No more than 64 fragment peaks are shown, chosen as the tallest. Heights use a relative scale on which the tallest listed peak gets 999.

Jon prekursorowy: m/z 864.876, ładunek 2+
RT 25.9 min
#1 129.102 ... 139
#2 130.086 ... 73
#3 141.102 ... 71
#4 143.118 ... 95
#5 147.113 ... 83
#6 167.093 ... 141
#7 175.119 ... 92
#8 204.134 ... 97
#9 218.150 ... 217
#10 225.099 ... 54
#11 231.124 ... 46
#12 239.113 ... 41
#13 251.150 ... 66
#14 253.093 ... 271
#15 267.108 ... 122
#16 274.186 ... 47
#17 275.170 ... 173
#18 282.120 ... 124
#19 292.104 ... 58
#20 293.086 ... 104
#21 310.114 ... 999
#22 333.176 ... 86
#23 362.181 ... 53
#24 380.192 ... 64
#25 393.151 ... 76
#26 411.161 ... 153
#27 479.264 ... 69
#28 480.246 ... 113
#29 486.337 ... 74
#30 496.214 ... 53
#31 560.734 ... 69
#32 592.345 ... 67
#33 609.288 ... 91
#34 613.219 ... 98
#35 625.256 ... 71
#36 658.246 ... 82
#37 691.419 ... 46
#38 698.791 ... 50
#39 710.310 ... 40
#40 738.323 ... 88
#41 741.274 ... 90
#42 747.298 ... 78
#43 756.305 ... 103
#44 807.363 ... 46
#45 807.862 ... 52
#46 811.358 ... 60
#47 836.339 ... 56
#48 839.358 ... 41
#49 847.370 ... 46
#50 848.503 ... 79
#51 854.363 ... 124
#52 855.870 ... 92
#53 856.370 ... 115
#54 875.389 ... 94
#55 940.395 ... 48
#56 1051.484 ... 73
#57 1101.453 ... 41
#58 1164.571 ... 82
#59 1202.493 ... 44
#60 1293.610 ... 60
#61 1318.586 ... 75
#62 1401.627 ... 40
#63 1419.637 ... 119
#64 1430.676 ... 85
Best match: DH(cam)TSDQLHEEFDAK
Est. probability: 70%
Neutral mass: 1727.737 Da
Ion assignments:
#1 129.102 ... 139 y1-H2O
#2 130.086 ... 73 y1-NH3
#3 141.102 ... 71 ?
#4 143.118 ... 95 ?
#5 147.113 ... 83 y1
#6 167.093 ... 141 ?
#7 175.119 ... 92 ?
#8 204.134 ... 97 ?
#9 218.150 ... 217 y2
#10 225.099 ... 54 ?
#11 231.124 ... 46 ?
#12 239.113 ... 41 internal HE-CO
#13 251.150 ... 66 internal LH
#14 253.093 ... 271 ?
#15 267.108 ... 122 internal HE
#16 274.186 ... 47 ?
#17 275.170 ... 173 ?
#18 282.120 ... 124 a2
#19 292.104 ... 58 b2-H2O
#20 293.086 ... 104 ?
#21 310.114 ... 999 b2
#22 333.176 ... 86 y3
#23 362.181 ... 53 internal LHE-H2O
#24 380.192 ... 64 internal LHE
#25 393.151 ... 76 b3-H2O
#26 411.161 ... 153 b3
#27 479.264 ... 69 ?
#28 480.246 ... 113 y4
#29 486.337 ... 74 ?
#30 496.214 ... 53 b8²⁺
#31 560.734 ... 69 b9²⁺
#32 592.345 ... 67 ?
#33 609.288 ... 91 y5
#34 613.219 ... 98 b5
#35 625.256 ... 71 b10²⁺
#36 658.246 ... 82 ?
#37 691.419 ... 46 ?
#38 698.791 ... 50 b11²⁺
#39 710.310 ... 40 ?
#40 738.323 ... 88 y6
#41 741.274 ... 90 b6
#42 747.298 ... 78 b12-H2O²⁺
#43 756.305 ... 103 b12²⁺
#44 807.363 ... 46 y13²⁺
#45 807.862 ... 52 y13²⁺ 13C
#46 811.358 ... 60 ?
#47 836.339 ... 56 ?
#48 839.358 ... 41 ?
#49 847.370 ... 46 ?
#50 848.503 ... 79 ?
#51 854.363 ... 124 b7
#52 855.870 ... 92 precursor-H2O²⁺
#53 856.370 ... 115 precursor-H2O²⁺ 13C
#54 875.389 ... 94 y7
#55 940.395 ... 48 ?
#56 1051.484 ... 73 ?
#57 1101.453 ... 41 ?
#58 1164.571 ... 82 ?
#59 1202.493 ... 44 ?
#60 1293.610 ... 60 ?
#61 1318.586 ... 75 y11
#62 1401.627 ... 40 y12-H2O
#63 1419.637 ... 119 y12
#64 1430.676 ... 85 ?

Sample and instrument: Origin (species): Escherichia coli. The peptides result from digestion with trypsin. Instrument: Q Exactive (fragmentation by HCD).